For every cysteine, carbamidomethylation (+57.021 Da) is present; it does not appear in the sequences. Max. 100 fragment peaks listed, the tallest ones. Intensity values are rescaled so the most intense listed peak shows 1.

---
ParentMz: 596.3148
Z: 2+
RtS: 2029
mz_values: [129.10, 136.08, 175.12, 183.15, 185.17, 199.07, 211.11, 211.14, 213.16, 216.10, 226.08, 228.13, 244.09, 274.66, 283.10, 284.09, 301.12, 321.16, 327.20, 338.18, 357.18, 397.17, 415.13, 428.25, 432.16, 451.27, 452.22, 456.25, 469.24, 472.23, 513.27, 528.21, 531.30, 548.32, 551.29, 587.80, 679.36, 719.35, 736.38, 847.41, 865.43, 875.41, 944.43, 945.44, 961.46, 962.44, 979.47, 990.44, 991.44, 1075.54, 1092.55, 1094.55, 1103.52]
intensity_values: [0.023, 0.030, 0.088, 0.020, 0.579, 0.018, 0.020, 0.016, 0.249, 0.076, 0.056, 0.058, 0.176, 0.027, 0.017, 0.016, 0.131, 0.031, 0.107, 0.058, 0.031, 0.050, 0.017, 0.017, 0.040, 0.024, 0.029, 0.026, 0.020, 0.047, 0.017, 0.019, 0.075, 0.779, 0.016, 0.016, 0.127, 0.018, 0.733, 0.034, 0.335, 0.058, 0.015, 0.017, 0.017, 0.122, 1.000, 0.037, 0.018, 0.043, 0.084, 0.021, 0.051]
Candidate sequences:
- VLNEGMPIYR	99%
Theoretical neutral mass: 1190.6118 Da
Share of listed intensity explained: 90%
Organism: Homo sapiens
Observed mass: 1190.615 Da
Residues the ladder does not order: none
Fragment assignments:
136.08  imm. Y
175.12  y1
183.15  internal PI-CO
185.17  a2
211.14  internal PI
213.16  b2
216.10  internal NE-CO
226.08  internal NE-H2O
228.13  internal LN
244.09  internal NE
283.10  internal NEG-H2O
301.12  internal NEG
321.16  y2-NH3
327.20  b3
338.18  y2
357.18  internal LNE
428.25  a4
432.16  internal NEGM
451.27  y3
456.25  b4
513.27  b5
531.30  y4-NH3
548.32  y4
587.80  precursor-NH3++
679.36  y5
719.35  y6-NH3
736.38  y6
865.43  y7
961.46  y8-H2O
962.44  y8-NH3
979.47  y8
1075.54  y9-NH3
1092.55  y9

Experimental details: The sample material stems from Homo sapiens. Frag. method: HCD.